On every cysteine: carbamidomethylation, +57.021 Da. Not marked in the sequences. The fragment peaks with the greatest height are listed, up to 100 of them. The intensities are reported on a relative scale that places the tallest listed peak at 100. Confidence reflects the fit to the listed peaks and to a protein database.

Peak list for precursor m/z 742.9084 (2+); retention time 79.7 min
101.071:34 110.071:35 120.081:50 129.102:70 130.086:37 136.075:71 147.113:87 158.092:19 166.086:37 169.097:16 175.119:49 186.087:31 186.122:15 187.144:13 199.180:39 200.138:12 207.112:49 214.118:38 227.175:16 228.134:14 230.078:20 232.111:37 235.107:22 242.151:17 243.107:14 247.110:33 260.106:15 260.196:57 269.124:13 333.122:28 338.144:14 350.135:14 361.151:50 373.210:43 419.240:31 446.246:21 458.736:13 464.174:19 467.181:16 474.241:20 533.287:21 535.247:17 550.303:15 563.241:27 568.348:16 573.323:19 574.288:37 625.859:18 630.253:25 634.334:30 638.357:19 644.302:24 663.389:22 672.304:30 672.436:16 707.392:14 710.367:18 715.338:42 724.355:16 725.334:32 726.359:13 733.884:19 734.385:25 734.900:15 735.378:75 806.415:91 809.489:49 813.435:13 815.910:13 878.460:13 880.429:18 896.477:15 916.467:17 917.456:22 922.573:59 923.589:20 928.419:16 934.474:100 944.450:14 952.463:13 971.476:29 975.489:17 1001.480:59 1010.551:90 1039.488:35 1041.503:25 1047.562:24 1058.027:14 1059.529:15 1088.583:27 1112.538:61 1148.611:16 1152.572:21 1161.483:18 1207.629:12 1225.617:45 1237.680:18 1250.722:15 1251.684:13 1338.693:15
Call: AYDNVIHDIAILK
Confidence: 99%
Alternatives: none in contention
PTMs: none; Chemical formula: C68H109N17O20; Monoisotopic mass: 1483.8035 Da; Share of listed intensity explained: 31%; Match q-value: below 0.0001; Protein's organism: Bacteroides intestinalis; Measured neutral mass: 1483.802 Da
Interpreted peaks: {"147.113": "y1", "260.196": "y2", "672.436": "y6", "809.489": "y7", "922.573": "y8", "568.348": "y10^2", "1250.722": "y11", "625.859": "y11^2", "707.392": "y12^2", "235.107": "b2", "350.135": "b3", "464.174": "b4", "563.241": "b5", "928.419": "b8", "1041.503": "b9", "1112.538": "b10", "1225.617": "b11", "1338.693": "b12", "129.102": "y1-H2O", "130.086": "y1-NH3", "1207.629": "b11-H2O", "207.112": "a2", "535.247": "a5", "734.385": "parent-NH3^2", "110.071": "imm. H", "136.075": "imm. Y"}
Probably mixed in: GGVFTSNDDNATIQATTNPFR, charge 3, m/z 742.68; its peaks: y1 175.119, b3 214.118, y3 419.240, y4 533.287, y5 634.334, y6 735.378, y7 806.415, y8 934.474, y9 1047.562, y10 1148.611

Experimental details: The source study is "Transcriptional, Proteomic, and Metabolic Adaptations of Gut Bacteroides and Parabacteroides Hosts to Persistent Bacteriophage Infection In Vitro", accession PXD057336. Enzymatic digestion was performed using trypsin. Setup: Orbitrap Exploris 480, HCD.